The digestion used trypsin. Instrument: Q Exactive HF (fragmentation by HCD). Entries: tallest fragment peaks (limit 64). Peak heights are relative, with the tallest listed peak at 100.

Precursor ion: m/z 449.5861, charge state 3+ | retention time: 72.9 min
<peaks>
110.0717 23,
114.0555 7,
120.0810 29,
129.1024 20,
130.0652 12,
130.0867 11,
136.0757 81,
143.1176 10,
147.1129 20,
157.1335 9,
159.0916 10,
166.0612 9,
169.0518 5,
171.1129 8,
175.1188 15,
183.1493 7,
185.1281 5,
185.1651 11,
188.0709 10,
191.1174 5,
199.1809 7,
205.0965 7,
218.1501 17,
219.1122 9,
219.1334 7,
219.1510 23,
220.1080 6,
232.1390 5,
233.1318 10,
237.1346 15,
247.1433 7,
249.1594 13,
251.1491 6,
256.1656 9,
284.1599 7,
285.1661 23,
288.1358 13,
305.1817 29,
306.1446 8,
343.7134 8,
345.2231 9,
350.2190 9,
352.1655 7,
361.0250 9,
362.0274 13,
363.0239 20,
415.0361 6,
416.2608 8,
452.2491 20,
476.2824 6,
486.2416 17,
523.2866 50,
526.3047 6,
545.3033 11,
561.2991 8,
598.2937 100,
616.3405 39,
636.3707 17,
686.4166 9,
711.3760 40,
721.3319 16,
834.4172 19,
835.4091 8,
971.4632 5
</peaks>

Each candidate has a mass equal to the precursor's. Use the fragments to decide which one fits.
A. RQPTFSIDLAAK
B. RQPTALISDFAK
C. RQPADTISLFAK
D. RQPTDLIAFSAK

D

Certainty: very high, 99%
Marked peaks: 120.0810 is F immonium, 129.1024 is y1-H2O, 130.0867 is y1-NH3, 147.1129 is y1, 218.1501 is y2, 233.1318 is b4-H2O^2, 285.1661 is b2, 288.1358 is internal AFS-H2O, 305.1817 is y3, 306.1446 is internal AFS, 452.2491 is y4, 523.2866 is y5, 598.2937 is b5, 636.3707 is y6, 711.3760 is b6
Probable co-eluting peptide: YLVHLC[+57.0215]SELGR, 3+, precursor 449.57. Ions: 175.1188 is y1, 232.1390 is y2, 345.2231 is y3, 561.2991 is y5, 721.3319 is y6, 834.4172 is y7